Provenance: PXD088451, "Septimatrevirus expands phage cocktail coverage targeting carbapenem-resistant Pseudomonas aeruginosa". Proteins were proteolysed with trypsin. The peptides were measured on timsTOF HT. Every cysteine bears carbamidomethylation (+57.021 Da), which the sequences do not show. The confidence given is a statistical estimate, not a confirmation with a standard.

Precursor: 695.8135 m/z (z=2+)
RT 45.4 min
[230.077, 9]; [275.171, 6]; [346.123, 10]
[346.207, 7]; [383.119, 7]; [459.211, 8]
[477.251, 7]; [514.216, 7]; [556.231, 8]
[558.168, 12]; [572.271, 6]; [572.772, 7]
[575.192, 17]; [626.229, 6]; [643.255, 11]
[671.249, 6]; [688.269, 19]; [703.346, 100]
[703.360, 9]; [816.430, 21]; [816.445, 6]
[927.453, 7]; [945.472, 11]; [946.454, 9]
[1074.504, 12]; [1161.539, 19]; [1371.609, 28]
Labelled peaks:
- y6, 703.35
- y7, 816.43
- b6, 688.27
- y10, 1161.54
- b5, 575.19
- b5-NH3, 558.17
- y9, 1074.50
- y8, 945.47
- internal SEE, 346.12
- b2, 230.08
- internal SEEL, 459.21
- y3, 346.21
- y10-NH3 2+, 572.77
- y4, 477.25
- y8-H2O, 927.45
- y10-H2O 2+, 572.27
- y2, 275.17
- b6-NH3, 671.25
Best match: DNSEELPEMAQK (confidence 0.99)
Modified residues: none; Molecular formula: C56H91N15O24S; Theoretical neutral mass: 1389.6082 Da; Precursor error: +3.0 ppm; Matched intensity: 76%; Cleavages seen: 8 of 11; Neutral mass: 1389.612 Da; Residues the ladder does not order: D1-N2, P7-E8, Q11-K12